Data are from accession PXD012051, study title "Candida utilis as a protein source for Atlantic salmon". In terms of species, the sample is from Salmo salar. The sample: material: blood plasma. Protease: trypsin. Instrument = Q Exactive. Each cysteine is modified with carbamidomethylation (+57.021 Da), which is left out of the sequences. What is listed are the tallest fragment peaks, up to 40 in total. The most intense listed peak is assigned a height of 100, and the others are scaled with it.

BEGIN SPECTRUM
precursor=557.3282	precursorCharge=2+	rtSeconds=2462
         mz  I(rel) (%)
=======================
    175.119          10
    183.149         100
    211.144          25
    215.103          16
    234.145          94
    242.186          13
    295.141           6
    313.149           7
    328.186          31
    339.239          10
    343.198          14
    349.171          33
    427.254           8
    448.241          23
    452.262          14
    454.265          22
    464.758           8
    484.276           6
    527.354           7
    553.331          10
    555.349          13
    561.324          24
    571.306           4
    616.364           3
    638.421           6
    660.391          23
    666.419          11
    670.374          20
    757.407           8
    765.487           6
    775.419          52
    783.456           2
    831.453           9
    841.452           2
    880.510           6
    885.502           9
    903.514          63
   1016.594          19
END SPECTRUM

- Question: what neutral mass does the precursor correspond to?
  It comes to 1112.642 Da, via (m/z − 1.00728) × 2.

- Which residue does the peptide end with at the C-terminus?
  Lysine (K)

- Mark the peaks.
  234.145 y2, 349.171 y3, 448.241 y4, 561.324 y5, 660.391 y6, 775.419 y7, 903.514 y8, 452.262 y8²⁺, 1016.594 y9, 211.144 b2, 339.239 b3, 454.265 b4, 553.331 b5, 666.419 b6, 765.487 b7, 880.510 b8, 484.276 b9²⁺, 757.407 y7-H2O, 885.502 y8-H2O, 183.149 a2, 638.421 a6, 215.103 DV internal, 242.186 LK internal, 328.186 DVL internal, 343.198 KDV internal, 427.254 DVLV internal

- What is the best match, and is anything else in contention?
  1. PLKDVLVDSK, probability 0.99

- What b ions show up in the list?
  b2, b3, b4, b5, b6, b7, b8 and b9.

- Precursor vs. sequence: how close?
  The m/z should be 557.3293 in theory, so the error is -2.0 ppm.